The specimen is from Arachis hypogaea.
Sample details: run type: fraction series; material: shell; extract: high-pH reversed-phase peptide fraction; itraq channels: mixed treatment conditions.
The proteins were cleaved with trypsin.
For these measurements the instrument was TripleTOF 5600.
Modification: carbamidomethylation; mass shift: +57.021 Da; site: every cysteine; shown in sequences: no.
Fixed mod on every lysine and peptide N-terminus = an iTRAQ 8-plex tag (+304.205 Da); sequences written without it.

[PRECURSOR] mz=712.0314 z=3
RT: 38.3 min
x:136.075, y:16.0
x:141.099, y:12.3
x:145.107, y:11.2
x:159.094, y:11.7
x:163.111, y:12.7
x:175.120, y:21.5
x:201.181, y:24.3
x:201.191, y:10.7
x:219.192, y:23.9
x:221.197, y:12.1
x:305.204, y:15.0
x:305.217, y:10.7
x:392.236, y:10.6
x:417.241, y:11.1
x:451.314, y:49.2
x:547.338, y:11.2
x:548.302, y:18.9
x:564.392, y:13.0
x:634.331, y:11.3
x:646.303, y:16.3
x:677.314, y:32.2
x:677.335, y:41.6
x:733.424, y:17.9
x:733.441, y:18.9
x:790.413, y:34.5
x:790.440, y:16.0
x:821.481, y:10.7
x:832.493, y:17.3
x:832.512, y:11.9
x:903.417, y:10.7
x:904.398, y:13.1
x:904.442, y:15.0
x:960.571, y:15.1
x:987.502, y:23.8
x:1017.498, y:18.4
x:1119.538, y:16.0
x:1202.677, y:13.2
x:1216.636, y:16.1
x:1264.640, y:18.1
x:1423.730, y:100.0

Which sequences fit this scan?
ENELQSIIQENDELR (almost certain)

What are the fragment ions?
y1 175.120, y3 417.241, y5 646.303, y7 903.417, y10 1216.636, b2 548.302, b3 677.335, b4 790.413, b6-H2O 987.502

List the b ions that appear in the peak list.
b2, b3 and b4.

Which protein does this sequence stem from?
WEB family protein (Ahy_B03g067580, A0A445A763), residues 627 to 641.